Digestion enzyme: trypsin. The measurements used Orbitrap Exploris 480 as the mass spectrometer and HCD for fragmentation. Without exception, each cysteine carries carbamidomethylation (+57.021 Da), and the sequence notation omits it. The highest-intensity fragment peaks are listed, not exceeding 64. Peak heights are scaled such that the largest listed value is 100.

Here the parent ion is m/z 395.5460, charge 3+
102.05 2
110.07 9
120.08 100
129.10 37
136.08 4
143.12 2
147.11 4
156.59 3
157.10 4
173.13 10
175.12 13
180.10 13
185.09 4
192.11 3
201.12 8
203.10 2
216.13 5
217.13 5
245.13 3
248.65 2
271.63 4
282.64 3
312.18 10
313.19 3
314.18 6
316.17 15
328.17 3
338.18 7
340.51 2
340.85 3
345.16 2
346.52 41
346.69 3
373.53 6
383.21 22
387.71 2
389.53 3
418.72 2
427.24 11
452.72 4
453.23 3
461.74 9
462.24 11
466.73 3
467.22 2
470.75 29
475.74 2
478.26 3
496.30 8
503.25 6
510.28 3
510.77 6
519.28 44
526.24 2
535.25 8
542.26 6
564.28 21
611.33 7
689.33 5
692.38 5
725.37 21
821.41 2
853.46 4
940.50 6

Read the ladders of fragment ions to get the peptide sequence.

The precursor has m/z 395.5460 and charge 3+, which gives a neutral mass of 1183.616 Da.

Reading from the C-terminal end, the y series starts at water plus a proton (19.018):
y1 175.12: +156.10 = R
y2 312.18: +137.06 = H
y3 383.21: +71.03 = A
y4 496.30: +113.09 = L/I
y5 611.33: +115.03 = D
y6 725.37: +114.04 = N
y7 853.46: +128.09 = K
y8 940.50: +87.04 = S
From the last y ion up to MH+: 244.12 = maybe F + P, or L/I + M; order not shown

b-ion ladder, read starting at the N-terminus, from a single proton (1.007):
b2 245.13: +244.12 = maybe F + P, or L/I + M; order not shown
b? 689.33: +444.20 = an unread stretch

These singly charged ions give only part of the sequence: <gap 244.12>SKNDLAHR. Leu and Ile weigh the same, so both are written L.

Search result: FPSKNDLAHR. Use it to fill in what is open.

FP weighs 244.121, for the gap of 244.12.
Its calculated mass is 1183.610 Da, and the precursor gives 1183.616.

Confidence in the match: highly likely
Peak assignments: 175.12 y1; 312.18 y2; 156.59 y2++; 383.21 y3; 192.11 y3++; 496.30 y4; 248.65 y4++; 611.33 y5; 725.37 y6; 853.46 y7; 427.24 y7++; 940.50 y8; 470.75 y8++; 519.28 y9++; 346.52 y9+++; 245.13 b2; 689.33 b6; 345.16 b6++; 418.72 y7-NH3++; 462.24 y8-NH3++; 510.77 y9-NH3++; 217.13 a2; 157.10 internal PS-CO; 185.09 internal PS; 216.13 internal SK; 313.19 internal PSK; 542.26 internal PSKND; 110.07 imm H; 120.08 imm F
Probable co-eluting peptide: LM(+15.99)TEKPEYR, charge 3, m/z 394.87; its peaks: 338.18 y2; 467.22 y3; 564.28 y4; 692.38 y5; 821.41 y6